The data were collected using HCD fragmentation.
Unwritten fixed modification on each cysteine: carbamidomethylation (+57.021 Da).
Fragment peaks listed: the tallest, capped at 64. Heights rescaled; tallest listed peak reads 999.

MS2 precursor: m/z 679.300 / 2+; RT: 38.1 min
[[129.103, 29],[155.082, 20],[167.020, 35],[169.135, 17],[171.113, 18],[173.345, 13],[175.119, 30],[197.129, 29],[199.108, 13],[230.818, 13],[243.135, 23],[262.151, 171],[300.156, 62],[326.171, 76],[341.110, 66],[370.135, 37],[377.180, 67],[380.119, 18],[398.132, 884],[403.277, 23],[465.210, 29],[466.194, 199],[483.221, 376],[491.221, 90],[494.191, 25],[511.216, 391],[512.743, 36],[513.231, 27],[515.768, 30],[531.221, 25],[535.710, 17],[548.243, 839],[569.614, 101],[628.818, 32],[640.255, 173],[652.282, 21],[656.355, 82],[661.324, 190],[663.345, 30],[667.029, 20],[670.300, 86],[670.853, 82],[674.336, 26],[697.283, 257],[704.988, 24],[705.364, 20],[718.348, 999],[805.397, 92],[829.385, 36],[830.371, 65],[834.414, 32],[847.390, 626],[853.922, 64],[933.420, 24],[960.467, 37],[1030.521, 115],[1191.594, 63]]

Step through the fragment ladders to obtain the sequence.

Precursor at m/z 679.300 and 2+, hence neutral mass 1356.585 Da.

y ladder as read from the C-terminus, with water plus a proton (19.018) as the base:
y1 175.119: +156.101 = R
y2 262.151: +87.032 = S
y3 377.180: +115.029 = D
y4 491.221: +114.041 = N
y5 548.243: +57.022 = G
y6 661.324: +113.081 = L/I
y7 718.348: +57.024 = G
y8 847.390: +129.042 = E
y9 960.467: +113.077 = L/I
From the final y ion to the full peptide (MH+): 397.13 = a stretch that the mass alone does not identify

From a start of one proton (1.007), the b ions read from the N-terminal end:
b? 341.110: +340.103 = a stretch that the mass alone does not identify
b? 398.132: +57.022 = G
b? 511.216: +113.084 = L/I
b? 640.255: +129.039 = E
b? 697.283: +57.028 = G

The steps fix [340.103]GLEGLGNDSR, where a mass stands for residues that they leave open. Each L may be isoleucine.

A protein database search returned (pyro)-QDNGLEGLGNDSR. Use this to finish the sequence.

Gap 340.103 -> (pyro)-QDN (340.102)
Total: 1356.591 Da calculated, 1356.585 Da from the precursor.

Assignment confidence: probable
Ions assigned: 171.113 int GL | 175.119 y1 | 243.135 int LE | 262.151 y2 | 300.156 int GLE | 341.110 b3 | 370.135 a4 | 377.180 y3 | 380.119 b4-H2O | 398.132 b4 | 483.221 a5 | 491.221 y4 | 494.191 b5-NH3 | 511.216 b5 | 531.221 y5-NH3 | 548.243 y5 | 640.255 b6 | 661.324 y6 | 670.300 precursor-H2O++ | 697.283 b7 | 718.348 y7 | 829.385 y8-H2O | 830.371 y8-NH3 | 847.390 y8 | 960.467 y9